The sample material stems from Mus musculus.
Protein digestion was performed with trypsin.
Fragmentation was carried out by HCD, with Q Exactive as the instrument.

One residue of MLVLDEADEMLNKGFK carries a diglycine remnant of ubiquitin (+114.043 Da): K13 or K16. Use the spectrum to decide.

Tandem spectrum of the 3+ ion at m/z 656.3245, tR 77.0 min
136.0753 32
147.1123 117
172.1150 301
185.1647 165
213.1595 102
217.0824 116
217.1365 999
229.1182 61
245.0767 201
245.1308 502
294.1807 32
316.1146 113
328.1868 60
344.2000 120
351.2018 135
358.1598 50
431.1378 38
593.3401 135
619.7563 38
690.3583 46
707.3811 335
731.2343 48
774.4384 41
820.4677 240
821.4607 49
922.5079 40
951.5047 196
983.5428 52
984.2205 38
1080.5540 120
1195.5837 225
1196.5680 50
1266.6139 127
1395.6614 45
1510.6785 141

Site = K13; peptide = MLVLDEADEMLNK[+114.0429]GFK. Agreement with y1 at 147.1123, y2 at 294.1807 and y3 at 351.2018 is found for K13 but not for K16.

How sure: almost certain
Annotated peaks: a2 217.1365, b2 245.1308, y5 707.3811, y6 820.4677, y9 1195.5837, internal DE 245.0767, y7 951.5047, internal LV-CO 185.1647, y12 1510.6785, y3 351.2018, y4 593.3401, y10 1266.6139, b3 344.2000, y8 1080.5540, y1 147.1123, internal DE-CO 217.0824, internal DEA 316.1146, internal LV 213.1595, internal LD 229.1182, internal VLD 328.1868, internal LDE 358.1598, y5-NH3 690.3583, y11 1395.6614, internal DEAD 431.1378, y2 294.1807